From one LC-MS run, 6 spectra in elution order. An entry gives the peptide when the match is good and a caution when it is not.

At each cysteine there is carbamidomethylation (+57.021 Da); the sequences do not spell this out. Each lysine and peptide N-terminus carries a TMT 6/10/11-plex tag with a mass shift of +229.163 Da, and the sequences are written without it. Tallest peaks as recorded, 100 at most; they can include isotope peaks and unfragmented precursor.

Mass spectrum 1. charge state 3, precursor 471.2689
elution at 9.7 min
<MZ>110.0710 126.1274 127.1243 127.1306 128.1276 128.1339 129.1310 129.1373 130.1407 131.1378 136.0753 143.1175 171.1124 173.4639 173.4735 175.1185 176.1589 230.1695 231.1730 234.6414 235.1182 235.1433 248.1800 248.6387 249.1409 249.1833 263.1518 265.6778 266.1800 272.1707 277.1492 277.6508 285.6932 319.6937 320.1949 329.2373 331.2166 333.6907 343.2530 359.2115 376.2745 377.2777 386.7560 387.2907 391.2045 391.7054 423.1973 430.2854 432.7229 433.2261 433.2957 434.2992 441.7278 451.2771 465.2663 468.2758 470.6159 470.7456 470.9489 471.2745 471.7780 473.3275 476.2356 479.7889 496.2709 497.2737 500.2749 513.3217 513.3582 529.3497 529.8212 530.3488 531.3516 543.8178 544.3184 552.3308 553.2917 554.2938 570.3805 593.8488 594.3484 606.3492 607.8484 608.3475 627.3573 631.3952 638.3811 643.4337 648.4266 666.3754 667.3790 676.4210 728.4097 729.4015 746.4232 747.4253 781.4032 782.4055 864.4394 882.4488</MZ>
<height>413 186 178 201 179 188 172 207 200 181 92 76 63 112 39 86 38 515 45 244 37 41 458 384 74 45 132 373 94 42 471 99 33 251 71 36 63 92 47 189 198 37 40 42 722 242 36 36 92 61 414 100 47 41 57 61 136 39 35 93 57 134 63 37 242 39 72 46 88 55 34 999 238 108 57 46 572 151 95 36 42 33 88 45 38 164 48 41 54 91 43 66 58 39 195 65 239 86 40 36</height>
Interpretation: no confident match

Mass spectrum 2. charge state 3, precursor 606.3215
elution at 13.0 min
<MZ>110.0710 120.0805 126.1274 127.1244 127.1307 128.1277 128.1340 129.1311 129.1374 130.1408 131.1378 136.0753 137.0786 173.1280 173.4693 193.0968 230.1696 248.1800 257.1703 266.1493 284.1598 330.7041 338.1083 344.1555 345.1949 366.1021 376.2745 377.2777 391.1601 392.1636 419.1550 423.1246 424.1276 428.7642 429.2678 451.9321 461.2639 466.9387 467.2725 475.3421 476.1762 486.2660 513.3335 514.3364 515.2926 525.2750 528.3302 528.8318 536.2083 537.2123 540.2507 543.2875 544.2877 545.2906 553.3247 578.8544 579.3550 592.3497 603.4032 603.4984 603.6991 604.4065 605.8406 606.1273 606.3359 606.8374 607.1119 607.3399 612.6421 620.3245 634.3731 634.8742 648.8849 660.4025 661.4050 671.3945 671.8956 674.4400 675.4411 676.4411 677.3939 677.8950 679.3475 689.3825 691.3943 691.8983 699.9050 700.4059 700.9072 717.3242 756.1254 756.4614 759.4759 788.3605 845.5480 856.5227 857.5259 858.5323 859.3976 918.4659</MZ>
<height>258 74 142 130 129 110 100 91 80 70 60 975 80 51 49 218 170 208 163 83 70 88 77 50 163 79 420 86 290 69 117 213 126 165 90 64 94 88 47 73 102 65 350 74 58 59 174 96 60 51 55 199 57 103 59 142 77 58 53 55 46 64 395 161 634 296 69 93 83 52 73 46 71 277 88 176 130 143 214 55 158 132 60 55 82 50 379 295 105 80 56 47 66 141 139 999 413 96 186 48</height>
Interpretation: unknown

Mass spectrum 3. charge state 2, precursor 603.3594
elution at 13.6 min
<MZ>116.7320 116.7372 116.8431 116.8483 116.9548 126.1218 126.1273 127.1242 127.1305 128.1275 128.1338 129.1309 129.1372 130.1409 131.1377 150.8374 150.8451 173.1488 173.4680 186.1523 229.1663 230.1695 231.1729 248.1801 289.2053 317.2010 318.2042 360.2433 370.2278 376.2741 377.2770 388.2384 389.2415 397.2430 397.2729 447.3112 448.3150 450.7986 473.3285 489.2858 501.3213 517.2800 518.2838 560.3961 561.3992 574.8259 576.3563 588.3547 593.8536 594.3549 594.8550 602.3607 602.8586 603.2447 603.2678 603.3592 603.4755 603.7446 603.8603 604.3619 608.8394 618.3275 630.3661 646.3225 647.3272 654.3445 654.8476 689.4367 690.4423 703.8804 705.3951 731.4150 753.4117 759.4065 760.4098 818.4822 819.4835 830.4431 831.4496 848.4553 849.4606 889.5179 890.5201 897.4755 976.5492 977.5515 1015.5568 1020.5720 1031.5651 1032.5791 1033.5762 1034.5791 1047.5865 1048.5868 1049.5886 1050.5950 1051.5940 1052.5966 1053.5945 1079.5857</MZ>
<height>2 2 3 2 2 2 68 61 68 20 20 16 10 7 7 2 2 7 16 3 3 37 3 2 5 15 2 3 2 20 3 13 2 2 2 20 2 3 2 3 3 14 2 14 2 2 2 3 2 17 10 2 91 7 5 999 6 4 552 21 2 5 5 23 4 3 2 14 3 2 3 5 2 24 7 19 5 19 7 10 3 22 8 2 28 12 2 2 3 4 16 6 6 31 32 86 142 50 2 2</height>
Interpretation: SAEEIAK
Chance of being right: 80%
Not ruled out: SAEELAK (5%); something else (15%)
The sequence fits with Ile and with Leu.
Annotation for the leading candidate: y1 at 376.2741, y2 at 447.3112, y3 at 560.3961, y4 at 689.4367, y5 at 818.4822, y6 at 889.5179, b1 at 317.2010, b2 at 388.2384, b3 at 517.2800, b4 at 646.3225, b5 at 759.4065, b6 at 830.4431, b2-H2O at 370.2278, a1 at 289.2053, a2 at 360.2433, a3 at 489.2858, a4 at 618.3275, a5 at 731.4150, prec-H2O(2+) at 594.3549, prec(2+) at 603.3592, tag ion at 230.1695, reporter ion at 126.1218, reporter ion at 126.1273, reporter ion at 127.1242, reporter ion at 127.1305, reporter ion at 128.1275, reporter ion at 128.1338, reporter ion at 129.1309, reporter ion at 129.1372, reporter ion at 130.1409, reporter ion at 131.1377, tag ion 13C at 231.1729, b1 13C at 318.2042, y1 13C at 377.2770, b2 13C at 389.2415, y2 13C at 448.3150, b3 13C at 518.2838, y3 13C at 561.3992, prec-H2O(2+) 13C at 594.8550, prec(2+) 13C at 603.8603, prec(2+) 13C2 at 604.3619, b4 13C at 647.3272, y4 13C at 690.4423, b5 13C at 760.4098, y5 13C at 819.4835, b6 13C at 831.4496, y6 13C at 890.5201

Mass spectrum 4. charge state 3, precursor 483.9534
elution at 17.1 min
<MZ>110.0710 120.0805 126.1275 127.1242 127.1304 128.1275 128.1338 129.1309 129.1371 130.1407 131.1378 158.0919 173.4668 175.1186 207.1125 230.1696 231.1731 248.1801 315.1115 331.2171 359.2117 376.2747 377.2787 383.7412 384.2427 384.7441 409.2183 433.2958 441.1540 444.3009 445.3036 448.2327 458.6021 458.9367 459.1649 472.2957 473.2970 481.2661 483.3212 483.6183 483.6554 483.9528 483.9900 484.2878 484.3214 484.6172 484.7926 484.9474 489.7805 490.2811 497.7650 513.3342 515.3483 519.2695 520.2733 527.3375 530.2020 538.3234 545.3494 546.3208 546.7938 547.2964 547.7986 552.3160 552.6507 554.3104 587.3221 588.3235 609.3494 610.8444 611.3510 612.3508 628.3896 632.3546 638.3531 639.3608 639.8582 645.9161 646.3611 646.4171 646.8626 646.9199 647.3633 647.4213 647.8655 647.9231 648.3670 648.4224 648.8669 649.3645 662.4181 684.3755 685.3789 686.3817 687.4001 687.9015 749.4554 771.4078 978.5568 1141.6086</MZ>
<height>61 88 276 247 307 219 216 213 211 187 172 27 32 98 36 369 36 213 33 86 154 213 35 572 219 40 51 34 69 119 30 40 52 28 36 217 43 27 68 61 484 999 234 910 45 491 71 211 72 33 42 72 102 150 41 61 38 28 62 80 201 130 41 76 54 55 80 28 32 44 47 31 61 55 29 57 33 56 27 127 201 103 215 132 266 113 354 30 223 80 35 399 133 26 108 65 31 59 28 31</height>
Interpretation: EIPDSFRK
Chance of being right: 70%
Not ruled out: something else (30%)
Annotation: y1 at 376.2747, y4(2+) at 383.7412, y6 at 978.5568, y6(2+) at 489.7805, y7(2+) at 546.3208, b1 at 359.2117, b2 at 472.2957, b4 at 684.3755, b5 at 771.4078, y2-NH3 at 515.3483, y3-NH3 at 662.4181, y4-NH3 at 749.4554, y6-NH3(2+) at 481.2661, a1 at 331.2171, a2 at 444.3009, prec(3+) at 483.9528, immonium F at 120.0805, tag ion at 230.1696, reporter ion at 126.1275, reporter ion at 127.1242, reporter ion at 127.1304, reporter ion at 128.1275, reporter ion at 128.1338, reporter ion at 129.1309, reporter ion at 129.1371, reporter ion at 130.1407, reporter ion at 131.1378, tag ion 13C at 231.1731, y1 13C at 377.2787, y4(2+) 13C at 384.2427, y4(2+) 13C2 at 384.7441, a2 13C at 445.3036, b2 13C at 473.2970, prec(3+) 13C at 484.2878, y6(2+) 13C at 490.2811, b4 13C at 685.3789, b4 13C2 at 686.3817

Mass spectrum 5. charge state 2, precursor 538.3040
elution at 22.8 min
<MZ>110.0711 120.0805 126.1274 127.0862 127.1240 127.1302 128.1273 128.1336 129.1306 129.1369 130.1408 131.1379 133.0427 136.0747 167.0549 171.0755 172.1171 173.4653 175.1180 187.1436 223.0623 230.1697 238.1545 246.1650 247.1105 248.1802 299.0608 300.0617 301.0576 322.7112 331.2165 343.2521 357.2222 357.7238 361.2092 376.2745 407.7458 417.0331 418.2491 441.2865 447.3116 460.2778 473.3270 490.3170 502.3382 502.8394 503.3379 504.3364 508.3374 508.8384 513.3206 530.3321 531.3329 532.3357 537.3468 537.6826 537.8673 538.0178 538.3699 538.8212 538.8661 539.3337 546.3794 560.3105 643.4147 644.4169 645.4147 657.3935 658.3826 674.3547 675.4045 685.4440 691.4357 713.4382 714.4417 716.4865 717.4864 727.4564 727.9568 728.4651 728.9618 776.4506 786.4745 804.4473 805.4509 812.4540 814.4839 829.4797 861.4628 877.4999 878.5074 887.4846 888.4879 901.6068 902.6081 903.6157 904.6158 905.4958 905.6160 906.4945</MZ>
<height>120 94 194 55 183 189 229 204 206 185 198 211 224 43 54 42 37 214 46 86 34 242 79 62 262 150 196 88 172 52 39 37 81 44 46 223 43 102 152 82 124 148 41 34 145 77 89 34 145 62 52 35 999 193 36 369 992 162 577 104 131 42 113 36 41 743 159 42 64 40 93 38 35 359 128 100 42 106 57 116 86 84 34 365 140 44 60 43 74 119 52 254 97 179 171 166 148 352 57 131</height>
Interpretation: unidentified

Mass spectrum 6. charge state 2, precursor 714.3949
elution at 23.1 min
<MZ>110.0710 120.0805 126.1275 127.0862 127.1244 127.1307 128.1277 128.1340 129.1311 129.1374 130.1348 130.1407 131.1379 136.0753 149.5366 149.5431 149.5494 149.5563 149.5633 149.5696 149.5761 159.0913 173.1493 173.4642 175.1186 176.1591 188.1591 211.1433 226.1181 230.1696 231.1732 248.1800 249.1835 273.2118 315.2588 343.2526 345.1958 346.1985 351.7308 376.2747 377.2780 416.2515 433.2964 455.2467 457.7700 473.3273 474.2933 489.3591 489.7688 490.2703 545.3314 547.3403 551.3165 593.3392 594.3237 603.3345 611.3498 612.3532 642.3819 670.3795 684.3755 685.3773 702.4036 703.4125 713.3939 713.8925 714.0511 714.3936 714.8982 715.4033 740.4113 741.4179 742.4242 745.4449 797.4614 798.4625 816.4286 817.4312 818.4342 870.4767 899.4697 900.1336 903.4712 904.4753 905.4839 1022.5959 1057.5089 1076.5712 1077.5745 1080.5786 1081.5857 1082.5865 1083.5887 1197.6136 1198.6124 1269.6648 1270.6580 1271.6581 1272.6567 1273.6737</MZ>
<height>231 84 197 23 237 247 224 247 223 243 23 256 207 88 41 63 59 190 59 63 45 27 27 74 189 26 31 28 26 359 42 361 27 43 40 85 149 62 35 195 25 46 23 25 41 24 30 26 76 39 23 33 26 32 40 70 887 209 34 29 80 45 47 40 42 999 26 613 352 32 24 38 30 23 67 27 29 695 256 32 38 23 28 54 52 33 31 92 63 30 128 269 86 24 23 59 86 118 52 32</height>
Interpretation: LMEVDPPIER
Chance of being right: 50%
Not ruled out: something else (50%)
Annotation: y1 at 175.1186, y5 at 611.3498, b1 at 343.2526, b2 at 474.2933, b3 at 603.3345, b4 at 702.4036, b5 at 817.4312, y5-H2O at 593.3392, y5-NH3 at 594.3237, a1 at 315.2588, prec(2+) at 714.3936, tag ion at 230.1696, reporter ion at 126.1275, reporter ion at 127.1244, reporter ion at 127.1307, reporter ion at 128.1277, reporter ion at 128.1340, reporter ion at 129.1311, reporter ion at 129.1374, reporter ion at 130.1348, reporter ion at 130.1407, reporter ion at 131.1379, tag ion 13C at 231.1732, y5 13C at 612.3532, b4 13C at 703.4125, prec(2+) 13C at 714.8982, prec(2+) 13C2 at 715.4033, b5 13C at 818.4342

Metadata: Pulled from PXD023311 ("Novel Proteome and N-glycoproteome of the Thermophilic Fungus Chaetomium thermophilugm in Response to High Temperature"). Derived from Thermochaetoides thermophila. Recorded for this sample: strain: CGMCC 3.17990; material: mycelium; medium: CCM medium; time: 3 days growth; temperature: 30, 50 and 55 °C mixed in one TMT set; fraction: 8. Digestion was done with trypsin. Instrument = Q Exactive Plus; fragmentation = HCD.